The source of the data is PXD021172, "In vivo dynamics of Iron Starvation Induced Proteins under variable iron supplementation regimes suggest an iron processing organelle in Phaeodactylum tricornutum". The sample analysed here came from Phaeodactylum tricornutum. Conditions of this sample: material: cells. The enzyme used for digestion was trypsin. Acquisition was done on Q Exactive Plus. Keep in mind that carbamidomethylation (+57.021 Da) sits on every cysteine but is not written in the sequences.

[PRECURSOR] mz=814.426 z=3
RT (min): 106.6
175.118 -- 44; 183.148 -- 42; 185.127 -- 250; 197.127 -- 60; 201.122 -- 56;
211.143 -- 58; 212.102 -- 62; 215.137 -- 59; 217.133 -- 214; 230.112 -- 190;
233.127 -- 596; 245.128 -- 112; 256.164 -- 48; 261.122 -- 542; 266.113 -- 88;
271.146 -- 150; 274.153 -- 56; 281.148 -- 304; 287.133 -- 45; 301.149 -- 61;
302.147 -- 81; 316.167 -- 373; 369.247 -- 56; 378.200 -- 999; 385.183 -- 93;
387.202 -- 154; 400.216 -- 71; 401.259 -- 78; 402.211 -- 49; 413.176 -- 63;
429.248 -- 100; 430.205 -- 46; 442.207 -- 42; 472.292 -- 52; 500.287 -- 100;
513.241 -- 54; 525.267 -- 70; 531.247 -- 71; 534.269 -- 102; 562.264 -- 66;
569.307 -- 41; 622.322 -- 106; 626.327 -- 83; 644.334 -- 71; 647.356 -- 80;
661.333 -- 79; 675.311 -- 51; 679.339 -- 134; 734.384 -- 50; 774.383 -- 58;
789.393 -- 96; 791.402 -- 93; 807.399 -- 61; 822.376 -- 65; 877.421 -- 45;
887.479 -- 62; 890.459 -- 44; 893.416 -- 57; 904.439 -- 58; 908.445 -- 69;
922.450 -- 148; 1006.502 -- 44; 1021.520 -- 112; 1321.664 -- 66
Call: LAMLAFSGMVTQAVLTQGPFPYV
Chance of being right: 99%
Could also be: none close
Mods: none
Formula: C114H177N25O30S2
Calculated mass: 2440.2535 Da
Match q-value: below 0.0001
From protein: Protein fucoxanthin chlorophyll a/c protein (Lhcr4, B7FQE1)
Protein positions: 193-215
Protein's organism: Phaeodactylum tricornutum
Order not shown by the fragments: L1-A2, T11-A13, V14-L15, Y22-V23
Annotated peaks:
378.200	y3
233.127	int(PY-CO)
261.122	int(PY)
316.167	b3
281.148	y2
185.127	b2
230.112	int(TQ)
387.202	int(AMLA)
922.450	b9
679.339	y6
245.128	int(ML)
1021.520	b10
622.322	y5
429.248	b4
500.287	b5
791.402	b8
302.147	int(GPF)
647.356	b6
401.259	a4
400.216	int(VTQA)
525.267	y4
908.445	y8
1321.664	b13
212.102	int(TQ-H2O)
301.149	int(TQA)
807.399	y7
197.127	int(LT-H2O)
215.137	int(LT)
904.439	b9-H2O
201.122	int(VT)
472.292	a5
734.384	b7
430.205	int(QGPF)
287.133	int(TQG)